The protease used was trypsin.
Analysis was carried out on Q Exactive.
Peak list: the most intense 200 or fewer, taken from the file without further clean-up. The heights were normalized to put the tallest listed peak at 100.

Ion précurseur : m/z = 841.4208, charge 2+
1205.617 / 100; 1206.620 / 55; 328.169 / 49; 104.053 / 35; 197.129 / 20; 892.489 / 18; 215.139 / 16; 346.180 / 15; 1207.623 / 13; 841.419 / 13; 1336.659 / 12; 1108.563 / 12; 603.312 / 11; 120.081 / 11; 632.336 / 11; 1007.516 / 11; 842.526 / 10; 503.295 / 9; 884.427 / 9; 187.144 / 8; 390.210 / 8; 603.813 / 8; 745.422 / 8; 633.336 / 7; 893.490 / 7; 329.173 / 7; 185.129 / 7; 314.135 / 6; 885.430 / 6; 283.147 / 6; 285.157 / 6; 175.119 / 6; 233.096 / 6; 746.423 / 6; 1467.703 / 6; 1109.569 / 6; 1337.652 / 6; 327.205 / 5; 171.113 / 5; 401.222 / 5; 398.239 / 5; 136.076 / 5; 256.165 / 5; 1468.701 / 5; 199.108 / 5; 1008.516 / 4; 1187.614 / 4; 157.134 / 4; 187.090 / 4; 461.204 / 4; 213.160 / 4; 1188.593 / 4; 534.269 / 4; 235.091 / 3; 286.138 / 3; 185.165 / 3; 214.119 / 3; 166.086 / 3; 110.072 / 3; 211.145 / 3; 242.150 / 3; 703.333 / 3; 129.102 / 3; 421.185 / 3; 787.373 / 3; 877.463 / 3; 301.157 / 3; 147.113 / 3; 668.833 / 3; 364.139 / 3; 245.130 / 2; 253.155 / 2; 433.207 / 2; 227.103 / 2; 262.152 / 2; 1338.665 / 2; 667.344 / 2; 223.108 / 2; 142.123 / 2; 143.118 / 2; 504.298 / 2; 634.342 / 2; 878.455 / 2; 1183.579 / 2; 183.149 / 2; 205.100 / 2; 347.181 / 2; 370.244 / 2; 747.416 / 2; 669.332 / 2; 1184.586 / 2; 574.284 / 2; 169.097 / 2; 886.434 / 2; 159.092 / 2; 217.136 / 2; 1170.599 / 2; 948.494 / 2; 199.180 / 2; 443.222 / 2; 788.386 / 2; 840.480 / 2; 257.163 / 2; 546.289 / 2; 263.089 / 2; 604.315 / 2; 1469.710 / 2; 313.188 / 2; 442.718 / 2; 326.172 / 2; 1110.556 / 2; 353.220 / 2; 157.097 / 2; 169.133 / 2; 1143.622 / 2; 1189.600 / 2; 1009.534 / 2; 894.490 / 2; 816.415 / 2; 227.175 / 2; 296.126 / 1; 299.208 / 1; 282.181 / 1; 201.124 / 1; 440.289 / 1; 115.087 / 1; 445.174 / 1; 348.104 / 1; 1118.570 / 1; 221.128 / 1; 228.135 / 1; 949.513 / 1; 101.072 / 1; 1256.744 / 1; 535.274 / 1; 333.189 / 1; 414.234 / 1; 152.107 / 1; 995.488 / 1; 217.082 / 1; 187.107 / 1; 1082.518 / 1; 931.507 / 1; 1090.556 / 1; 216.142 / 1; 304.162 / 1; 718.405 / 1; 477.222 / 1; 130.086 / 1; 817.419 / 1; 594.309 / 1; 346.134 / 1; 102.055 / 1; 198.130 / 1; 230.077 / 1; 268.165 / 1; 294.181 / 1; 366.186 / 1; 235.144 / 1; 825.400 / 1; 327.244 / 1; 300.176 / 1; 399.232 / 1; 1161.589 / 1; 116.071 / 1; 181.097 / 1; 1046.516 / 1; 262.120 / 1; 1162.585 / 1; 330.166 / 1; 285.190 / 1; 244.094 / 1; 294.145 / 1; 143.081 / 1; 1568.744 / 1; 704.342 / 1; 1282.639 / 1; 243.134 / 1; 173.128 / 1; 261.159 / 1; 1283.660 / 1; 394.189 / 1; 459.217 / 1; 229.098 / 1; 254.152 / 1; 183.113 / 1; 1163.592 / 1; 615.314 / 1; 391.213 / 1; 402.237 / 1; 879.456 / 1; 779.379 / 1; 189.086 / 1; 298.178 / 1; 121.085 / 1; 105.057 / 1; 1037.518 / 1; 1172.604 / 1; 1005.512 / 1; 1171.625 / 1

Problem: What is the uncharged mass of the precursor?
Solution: 1680.827 Da = 2 × (m/z − 1.00728).

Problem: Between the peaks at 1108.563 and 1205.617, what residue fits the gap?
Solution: The gap amounts to 97.054; the matching residue is proline (P) at residue mass 97.053.

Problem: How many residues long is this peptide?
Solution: It contains 15 residues.

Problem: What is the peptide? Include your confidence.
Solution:
* LTMMPTDFLELGASR: near certain, 99%

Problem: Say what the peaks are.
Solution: 175.119: y1; 262.152: y2; 333.189: y3; 390.210: y4; 503.295: y5; 632.336: y6; 745.422: y7; 892.489: y8; 1007.516: y9; 1108.563: y10; 1205.617: y11; 603.312: y11++; 1336.659: y12; 668.833: y12++; 1467.703: y13; 1568.744: y14; 215.139: b2; 346.180: b3; 477.222: b4; 615.314: y6-NH3; 1090.556: y10-H2O; 1187.614: y11-H2O; 1188.593: y11-NH3; 594.309: y11-H2O++; 197.129: b2-H2O; 328.169: b3-H2O; 187.144: a2; 841.419: prec++; 143.118: internal LG-CO; 171.113: internal LG; 181.097: internal PT-H2O; 189.086: internal TD-CO; 199.108: internal PT; 205.100: internal TM-CO; 217.082: internal TD; 233.096: internal TM; 242.150: internal LGA; 243.134: internal LE; 261.159: internal FL; 263.089: internal MM; 296.126: internal PTD-H2O; 314.135: internal PTD; 364.139: internal TMM; 445.174: internal MPTD; 461.204: internal PTDF; 574.284: internal PTDFL; 703.333: internal PTDFLE; 102.055: E immonium; 104.053: M immonium; 120.081: F immonium; 105.057: M immonium isotope; 121.085: F immonium isotope; 198.130: b2-H2O isotope; 216.142: b2 isotope; 329.173: b3-H2O isotope; 347.181: b3 isotope; 391.213: y4 isotope; 504.298: y5 isotope; 603.813: y11++ isotope; 604.315: y11++ 2nd isotope; 633.336: y6 isotope; 634.342: y6 2nd isotope; 669.332: y12++ isotope; 704.342: internal PTDFLE isotope; 746.423: y7 isotope; 893.490: y8 isotope; 894.490: y8 2nd isotope; 1008.516: y9 isotope; 1109.569: y10 isotope; 1189.600: y11-NH3 isotope; 1206.620: y11 isotope; 1207.623: y11 2nd isotope; 1337.652: y12 isotope; 1338.665: y12 2nd isotope; 1468.701: y13 isotope; 1469.710: y13 2nd isotope

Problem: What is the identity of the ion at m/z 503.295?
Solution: m/z 503.295 represents y5, namely the last 5 residues (LGASR), charge 1+.

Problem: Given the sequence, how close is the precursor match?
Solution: +3.3 ppm, based on a calculated m/z of 841.4180.

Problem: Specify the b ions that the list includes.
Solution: b2, b3 and b4.